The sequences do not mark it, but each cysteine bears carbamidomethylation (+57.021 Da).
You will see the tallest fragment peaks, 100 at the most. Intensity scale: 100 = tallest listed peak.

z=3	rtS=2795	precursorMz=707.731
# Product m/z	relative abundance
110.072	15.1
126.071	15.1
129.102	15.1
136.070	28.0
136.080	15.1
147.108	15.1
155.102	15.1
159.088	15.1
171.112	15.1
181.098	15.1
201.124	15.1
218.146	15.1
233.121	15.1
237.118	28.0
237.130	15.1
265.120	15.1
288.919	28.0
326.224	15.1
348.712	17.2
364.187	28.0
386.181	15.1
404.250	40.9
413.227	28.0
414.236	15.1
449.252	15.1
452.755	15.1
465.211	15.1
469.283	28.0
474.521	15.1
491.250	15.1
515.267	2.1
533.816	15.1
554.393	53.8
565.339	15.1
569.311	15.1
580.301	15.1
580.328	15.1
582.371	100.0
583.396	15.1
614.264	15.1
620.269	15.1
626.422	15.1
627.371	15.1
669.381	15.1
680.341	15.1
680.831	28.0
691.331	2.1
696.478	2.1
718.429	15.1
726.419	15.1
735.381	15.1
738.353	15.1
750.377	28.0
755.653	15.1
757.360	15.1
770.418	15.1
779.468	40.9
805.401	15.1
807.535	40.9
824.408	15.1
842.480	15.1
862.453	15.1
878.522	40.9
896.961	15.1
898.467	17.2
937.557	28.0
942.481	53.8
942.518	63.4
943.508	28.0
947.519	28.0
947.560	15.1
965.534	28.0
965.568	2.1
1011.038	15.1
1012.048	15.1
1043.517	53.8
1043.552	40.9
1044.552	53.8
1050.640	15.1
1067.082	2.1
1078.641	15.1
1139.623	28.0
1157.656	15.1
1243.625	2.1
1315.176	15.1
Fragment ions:
* 147.108 = y1
* 218.146 = y2
* 565.339 = y5
* 680.341 = y6
* 942.481 = y8
* 1043.552 = y9
* 1243.625 = y11
* 770.418 = y14 2+
* 171.112 = b3 2+
* 469.283 = b4
* 582.371 = b5
* 404.250 = b7 2+
* 878.522 = b8
* 965.568 = b9
* 1078.641 = b10
* 129.102 = y1-H2O
* 201.124 = y2-NH3
* 1139.623 = y10-NH3
* 947.560 = b9-H2O
* 943.508 = b17-H2O 2+
* 937.557 = a9
* 1050.640 = a10
* 364.187 = int. TYV
* 491.250 = int. YVDL
Peptide: LRAQLPQASITYVDLYAAK (confidence 0.99)
Modifications: none; Molecular formula: C97H157N25O28; Calculated monoisotopic mass: 2120.1630 Da; Intensity explained: 34%; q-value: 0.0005; Stretches of unproven order: L1-A3, P6-Q7, Y12-V13, L15-A17

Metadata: The sample was prepared from Vitis vinifera. The digesting enzyme was trypsin. MS/MS acquired on TripleTOF 6600.